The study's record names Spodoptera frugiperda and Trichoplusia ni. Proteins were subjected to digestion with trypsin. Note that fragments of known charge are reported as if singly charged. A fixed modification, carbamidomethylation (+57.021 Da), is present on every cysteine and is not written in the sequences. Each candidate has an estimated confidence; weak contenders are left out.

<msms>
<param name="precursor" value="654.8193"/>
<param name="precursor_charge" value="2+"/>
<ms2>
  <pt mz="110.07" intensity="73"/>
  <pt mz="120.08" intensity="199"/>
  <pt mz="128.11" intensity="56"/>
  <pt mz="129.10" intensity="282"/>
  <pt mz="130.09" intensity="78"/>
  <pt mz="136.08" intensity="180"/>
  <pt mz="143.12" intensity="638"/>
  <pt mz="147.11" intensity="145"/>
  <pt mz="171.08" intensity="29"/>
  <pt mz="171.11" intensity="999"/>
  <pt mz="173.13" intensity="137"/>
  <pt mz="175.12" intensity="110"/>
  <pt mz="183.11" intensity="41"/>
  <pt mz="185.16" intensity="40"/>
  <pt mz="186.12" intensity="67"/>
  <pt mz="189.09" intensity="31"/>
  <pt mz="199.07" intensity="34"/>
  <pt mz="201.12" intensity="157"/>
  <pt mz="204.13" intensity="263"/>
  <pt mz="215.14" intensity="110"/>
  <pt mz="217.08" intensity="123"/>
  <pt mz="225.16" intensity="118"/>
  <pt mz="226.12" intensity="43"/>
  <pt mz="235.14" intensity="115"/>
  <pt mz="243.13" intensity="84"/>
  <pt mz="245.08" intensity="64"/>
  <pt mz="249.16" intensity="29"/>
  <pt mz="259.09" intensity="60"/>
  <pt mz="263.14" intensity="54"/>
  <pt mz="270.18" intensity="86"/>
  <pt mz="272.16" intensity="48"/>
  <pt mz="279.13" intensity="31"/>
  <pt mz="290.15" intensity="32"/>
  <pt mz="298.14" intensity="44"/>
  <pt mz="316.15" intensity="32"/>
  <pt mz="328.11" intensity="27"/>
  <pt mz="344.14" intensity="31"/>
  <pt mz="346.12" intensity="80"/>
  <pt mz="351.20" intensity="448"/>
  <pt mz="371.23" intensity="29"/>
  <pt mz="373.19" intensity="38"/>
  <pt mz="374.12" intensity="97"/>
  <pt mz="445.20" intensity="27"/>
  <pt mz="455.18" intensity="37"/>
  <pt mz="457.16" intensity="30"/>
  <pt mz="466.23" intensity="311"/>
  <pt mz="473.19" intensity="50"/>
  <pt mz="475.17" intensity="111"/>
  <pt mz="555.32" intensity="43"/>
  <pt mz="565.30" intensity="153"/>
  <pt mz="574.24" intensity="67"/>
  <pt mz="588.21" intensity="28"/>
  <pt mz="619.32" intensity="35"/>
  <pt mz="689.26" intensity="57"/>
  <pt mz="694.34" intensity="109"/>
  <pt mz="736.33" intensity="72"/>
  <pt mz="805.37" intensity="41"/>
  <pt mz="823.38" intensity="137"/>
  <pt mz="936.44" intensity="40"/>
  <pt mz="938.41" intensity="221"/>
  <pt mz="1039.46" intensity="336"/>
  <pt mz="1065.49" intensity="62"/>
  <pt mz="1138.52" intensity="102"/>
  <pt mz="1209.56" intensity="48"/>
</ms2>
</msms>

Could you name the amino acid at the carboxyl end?
Lysine, i.e. K.

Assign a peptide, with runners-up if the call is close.
- VAVTDEEVDFGK (confidence 0.99)

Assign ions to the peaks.
imm F 120.08, y1-H2O 129.10, y1-NH3 130.09, a2 143.12, y1 147.11, b2 171.11, internal VT-CO 173.13, internal VT-H2O 183.11, y2-H2O 186.12, internal TD-CO 189.09, internal TD-H2O 199.07, internal VT 201.12, y2 204.13, internal TD 217.08, internal DE 245.08, internal EE 259.09, b3 270.18, internal AVT 272.16, internal VTD-H2O 298.14, internal VTD 316.15, internal TDE-H2O 328.11, internal EVD 344.14, internal TDE 346.12, y3 351.20, b4 371.23, internal DEE 374.12, y4 466.23, internal DEEV 473.19, internal TDEE 475.17, y5 565.30, y6 694.34, y7-H2O 805.37, y7 823.38, y8 938.41, y9 1039.46, y10 1138.52, y11 1209.56

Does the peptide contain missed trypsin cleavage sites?
None.

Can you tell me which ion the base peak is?
m/z: 171.11 | Ion: b2 | Description: the first 2 residues (VA), charge 1+

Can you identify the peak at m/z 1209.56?
That peak, m/z 1209.56, is y11: the last 11 residues (AVTDEEVDFGK), charge 1+.